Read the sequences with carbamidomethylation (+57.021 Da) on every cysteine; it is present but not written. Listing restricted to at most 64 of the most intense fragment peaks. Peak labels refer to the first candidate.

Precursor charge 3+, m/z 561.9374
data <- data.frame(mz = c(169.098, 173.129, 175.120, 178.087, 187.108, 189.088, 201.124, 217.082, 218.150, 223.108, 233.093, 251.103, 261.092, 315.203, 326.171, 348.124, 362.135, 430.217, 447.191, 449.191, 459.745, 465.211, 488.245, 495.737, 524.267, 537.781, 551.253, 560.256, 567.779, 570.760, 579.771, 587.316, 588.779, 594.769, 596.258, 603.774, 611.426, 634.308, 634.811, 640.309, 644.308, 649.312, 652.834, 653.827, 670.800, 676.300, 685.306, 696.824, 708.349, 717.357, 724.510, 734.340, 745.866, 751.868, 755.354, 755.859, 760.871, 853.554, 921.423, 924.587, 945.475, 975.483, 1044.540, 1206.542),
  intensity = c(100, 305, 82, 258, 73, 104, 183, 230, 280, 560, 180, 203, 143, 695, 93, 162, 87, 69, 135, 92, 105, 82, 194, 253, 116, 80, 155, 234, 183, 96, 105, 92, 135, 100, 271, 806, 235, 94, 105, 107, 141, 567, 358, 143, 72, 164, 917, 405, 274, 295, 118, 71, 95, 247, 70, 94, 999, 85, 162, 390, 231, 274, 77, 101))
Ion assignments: 218.150 (y_2 +AK), 315.203 (y_3 +P), 975.483 (y_9), 488.245 (y_9^2), 537.781 (y_10^2 +V), 587.316 (y_11^2 +V), 652.834 (y_12^2 +M), 717.357 (y_13^2 +E), 760.871 (y_14^2 +S), 251.103 (b_2 +YS), 201.124 (y_2-NH3), 708.349 (y_13-H2O^2), 751.868 (y_14-H2O^2), 233.093 (b_2-H2O), 362.135 (b_3-H2O), 223.108 (a_2), 348.124 (int(SEM)), 447.191 (int(SEMV))
Call: YSEMVVPILSPDPAK + a calcium ion in place of two protons (+37.947 Da) (site open)
Match confidence: 90%
Measured neutral mass: 1682.790 Da

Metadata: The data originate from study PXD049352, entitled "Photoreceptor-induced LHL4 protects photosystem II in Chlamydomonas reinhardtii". Source organism: Chlamydomonas reinhardtii. Digestion: trypsin. The instrument was Orbitrap Exploris 480.